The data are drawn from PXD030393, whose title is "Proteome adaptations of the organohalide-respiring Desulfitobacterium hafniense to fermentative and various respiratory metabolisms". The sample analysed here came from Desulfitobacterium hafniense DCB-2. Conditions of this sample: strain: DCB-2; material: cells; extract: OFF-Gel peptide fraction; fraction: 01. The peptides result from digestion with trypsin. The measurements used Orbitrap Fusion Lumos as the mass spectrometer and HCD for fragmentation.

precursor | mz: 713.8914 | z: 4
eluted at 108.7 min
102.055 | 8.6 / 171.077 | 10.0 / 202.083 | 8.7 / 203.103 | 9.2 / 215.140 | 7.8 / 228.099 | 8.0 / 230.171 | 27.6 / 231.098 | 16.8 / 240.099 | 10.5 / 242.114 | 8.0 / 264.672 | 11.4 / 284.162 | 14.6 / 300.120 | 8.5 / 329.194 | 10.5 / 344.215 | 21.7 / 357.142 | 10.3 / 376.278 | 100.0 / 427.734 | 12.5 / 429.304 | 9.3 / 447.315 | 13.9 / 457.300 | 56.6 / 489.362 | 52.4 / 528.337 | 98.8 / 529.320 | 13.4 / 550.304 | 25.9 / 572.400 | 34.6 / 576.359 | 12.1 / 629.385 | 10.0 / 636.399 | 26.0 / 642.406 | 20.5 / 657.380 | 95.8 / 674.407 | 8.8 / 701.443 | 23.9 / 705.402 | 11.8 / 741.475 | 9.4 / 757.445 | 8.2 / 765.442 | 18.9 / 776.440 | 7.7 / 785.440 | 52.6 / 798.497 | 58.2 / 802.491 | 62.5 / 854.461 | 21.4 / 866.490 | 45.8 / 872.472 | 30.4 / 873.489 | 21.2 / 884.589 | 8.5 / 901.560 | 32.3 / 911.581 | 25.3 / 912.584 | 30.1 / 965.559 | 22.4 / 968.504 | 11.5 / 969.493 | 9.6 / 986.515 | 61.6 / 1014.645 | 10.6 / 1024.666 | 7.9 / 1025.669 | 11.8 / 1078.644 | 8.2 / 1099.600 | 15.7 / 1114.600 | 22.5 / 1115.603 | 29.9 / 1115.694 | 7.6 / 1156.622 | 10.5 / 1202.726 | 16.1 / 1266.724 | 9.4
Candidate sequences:
* [TMT6plex]-NLAEQSNLGSTEISTLVTEM[Oxidation]IK[TMT6plex] (prob. 99%)
Modified residues: a TMT 6/10/11-plex tag on the N-terminus, oxidation on M20 and a TMT 6/10/11-plex tag on K22
Formula: C116[13C]8H212N28[15N]2O43S
Theoretical neutral mass: 2851.5254 Da
Precursor mass error: +3.9 ppm
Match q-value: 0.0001
Protein match: Methyl-accepting chemotaxis sensory transducer with Cache sensor (Dhaf_3311, B8G2H9)
Neutral mass: 2851.536 Da
Order taken from the database: S10-I13, S14-T15
Annotated peaks: 102.055 is imm(E), 202.083 is internal-SN, 203.103 is internal-TE-CO, 215.140 is internal-TL, 230.171 is tag ion, 231.098 is internal-TE, 344.215 is b1, 376.278 is y1, 429.304 is a2, 457.300 is b2, 489.362 is y2, 528.337 is b3, 572.400 is y3-CH4SO, 629.385 is a4, 636.399 is y3, 657.380 is b4, 701.443 is y4-CH4SO, 757.445 is a5, 765.442 is y4, 785.440 is b5, 802.491 is y5-CH4SO, 854.461 is b6-H2O, 866.490 is y5, 872.472 is b6, 901.560 is y6-CH4SO, 965.559 is y6, 968.504 is b7-H2O, 969.493 is b7-NH3, 986.515 is b7, 1014.645 is y7-CH4SO, 1078.644 is y7, 1099.600 is b8, 1115.694 is y8-CH4SO, 1156.622 is b9, 1202.726 is y9-CH4SO, 1266.724 is y9
Likely interfering peptide: [TMT6plex]-GLEIVGIIPGSPAEEAK[TMT6plex]/3 at m/z 713.42, with 447.315 is y2, 529.320 is b3, 576.359 is y3, 642.406 is b4, 705.402 is y4, 741.475 is b5, 776.440 is y5, 798.497 is b6, 873.489 is y6, 911.581 is b7, 1024.666 is b8, 1114.600 is y9